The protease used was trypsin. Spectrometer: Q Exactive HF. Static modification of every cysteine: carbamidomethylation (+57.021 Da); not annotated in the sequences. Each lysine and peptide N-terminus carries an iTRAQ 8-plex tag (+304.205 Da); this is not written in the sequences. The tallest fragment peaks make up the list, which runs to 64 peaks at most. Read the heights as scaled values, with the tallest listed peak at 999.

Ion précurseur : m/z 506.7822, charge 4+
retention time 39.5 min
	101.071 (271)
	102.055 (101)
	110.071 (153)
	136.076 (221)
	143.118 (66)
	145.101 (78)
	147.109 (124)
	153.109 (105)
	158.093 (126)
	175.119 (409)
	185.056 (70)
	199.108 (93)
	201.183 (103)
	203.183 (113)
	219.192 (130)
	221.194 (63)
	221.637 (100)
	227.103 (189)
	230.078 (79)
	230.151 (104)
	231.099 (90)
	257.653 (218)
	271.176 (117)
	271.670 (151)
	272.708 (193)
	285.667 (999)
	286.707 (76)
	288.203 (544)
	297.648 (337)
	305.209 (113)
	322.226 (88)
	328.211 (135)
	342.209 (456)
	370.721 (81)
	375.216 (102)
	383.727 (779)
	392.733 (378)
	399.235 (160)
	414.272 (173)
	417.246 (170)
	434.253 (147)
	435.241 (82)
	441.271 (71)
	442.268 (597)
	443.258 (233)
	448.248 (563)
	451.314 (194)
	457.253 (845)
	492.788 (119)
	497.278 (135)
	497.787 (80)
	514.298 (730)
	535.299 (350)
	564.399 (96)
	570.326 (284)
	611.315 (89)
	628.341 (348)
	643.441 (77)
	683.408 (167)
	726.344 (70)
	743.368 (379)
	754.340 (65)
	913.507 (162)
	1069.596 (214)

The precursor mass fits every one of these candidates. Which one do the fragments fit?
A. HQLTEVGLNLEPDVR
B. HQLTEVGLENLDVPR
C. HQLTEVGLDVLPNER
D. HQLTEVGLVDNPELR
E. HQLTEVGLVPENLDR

The answer is D, HQLTEVGLVDNPELR.

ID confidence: 99%
Marked peaks:
101.071 → Imm-Q
102.055 → Imm-E
110.071 → Imm-H
158.093 → y1-NH3
175.119 → y1
199.108 → int. PE-CO
221.637 → b1^2
227.103 → int. PE
230.078 → int. DN
231.099 → int. TE
257.653 → y4^2
271.176 → y2-NH3
285.667 → b2^2
288.203 → y2
342.209 → b3^2
383.727 → b4-H2O^2
392.733 → b4^2
399.235 → y3-H2O
414.272 → a1
417.246 → y3
442.268 → b1
448.248 → b5-H2O^2
457.253 → b5^2
497.278 → y4-NH3
497.787 → b6-H2O^2
514.298 → y4
535.299 → b7^2
570.326 → b2
611.315 → y5-NH3
628.341 → y5
683.408 → b3
726.344 → y6-NH3
743.368 → y6
913.507 → b5
1069.596 → b7